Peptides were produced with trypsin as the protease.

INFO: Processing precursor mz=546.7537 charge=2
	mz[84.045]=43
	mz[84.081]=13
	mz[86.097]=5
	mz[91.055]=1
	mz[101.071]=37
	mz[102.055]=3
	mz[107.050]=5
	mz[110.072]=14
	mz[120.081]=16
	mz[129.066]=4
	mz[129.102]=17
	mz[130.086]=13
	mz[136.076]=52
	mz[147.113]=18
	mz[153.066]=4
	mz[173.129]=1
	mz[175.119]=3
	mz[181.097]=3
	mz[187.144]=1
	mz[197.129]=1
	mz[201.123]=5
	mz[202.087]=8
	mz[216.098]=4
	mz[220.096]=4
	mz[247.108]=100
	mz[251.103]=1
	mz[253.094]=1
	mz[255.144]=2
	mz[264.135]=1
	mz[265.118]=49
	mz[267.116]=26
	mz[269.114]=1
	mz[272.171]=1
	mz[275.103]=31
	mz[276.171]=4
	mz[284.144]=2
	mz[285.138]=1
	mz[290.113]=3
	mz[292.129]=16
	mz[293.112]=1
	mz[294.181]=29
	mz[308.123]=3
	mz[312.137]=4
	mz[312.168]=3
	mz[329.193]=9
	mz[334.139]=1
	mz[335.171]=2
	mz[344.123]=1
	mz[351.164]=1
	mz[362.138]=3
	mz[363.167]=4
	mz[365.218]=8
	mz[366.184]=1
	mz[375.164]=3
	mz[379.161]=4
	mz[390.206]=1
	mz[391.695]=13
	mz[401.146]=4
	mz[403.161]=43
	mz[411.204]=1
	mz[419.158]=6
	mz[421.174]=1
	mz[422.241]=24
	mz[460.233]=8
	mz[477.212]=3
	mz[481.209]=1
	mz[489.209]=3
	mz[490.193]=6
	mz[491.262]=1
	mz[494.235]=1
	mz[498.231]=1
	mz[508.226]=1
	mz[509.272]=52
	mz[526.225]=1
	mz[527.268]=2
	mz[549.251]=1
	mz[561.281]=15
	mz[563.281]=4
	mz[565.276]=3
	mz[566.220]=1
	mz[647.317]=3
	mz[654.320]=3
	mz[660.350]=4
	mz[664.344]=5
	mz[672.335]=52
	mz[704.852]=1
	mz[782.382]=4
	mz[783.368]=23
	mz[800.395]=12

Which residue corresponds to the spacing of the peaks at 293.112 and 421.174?
That is a gap of 128.062, so it matches glutamine (Q) (residue mass 128.059).

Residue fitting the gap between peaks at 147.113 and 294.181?
The peaks are 147.068 apart, matching phenylalanine (F) with residue mass 147.068.

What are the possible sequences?
EYQYSGAFK
Estimated probability: 99%

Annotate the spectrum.
147.113 = y1, 294.181 = y2, 365.218 = y3, 422.241 = y4, 509.272 = y5, 672.335 = y6, 800.395 = y7, 293.112 = b2, 421.174 = b3, 129.102 = y1-H2O, 130.086 = y1-NH3, 276.171 = y2-H2O, 491.262 = y5-H2O, 654.320 = y6-H2O, 782.382 = y7-H2O, 783.368 = y7-NH3, 391.695 = y7-H2O++, 275.103 = b2-H2O, 403.161 = b3-H2O, 566.220 = b4-H2O, 102.055 = a1, 265.118 = a2, 129.066 = GA internal, 216.098 = SGA internal, 251.103 = YS internal, 264.135 = YQ-CO internal, 290.113 = YSG-H2O internal, 292.129 = YQ internal, 308.123 = YSG internal, 363.167 = SGAF internal, 379.161 = QYS internal, 84.045 = E-H2O immonium, 84.081 = K-NH3 immonium, 101.071 = Q immonium, 120.081 = F immonium, 136.076 = Y immonium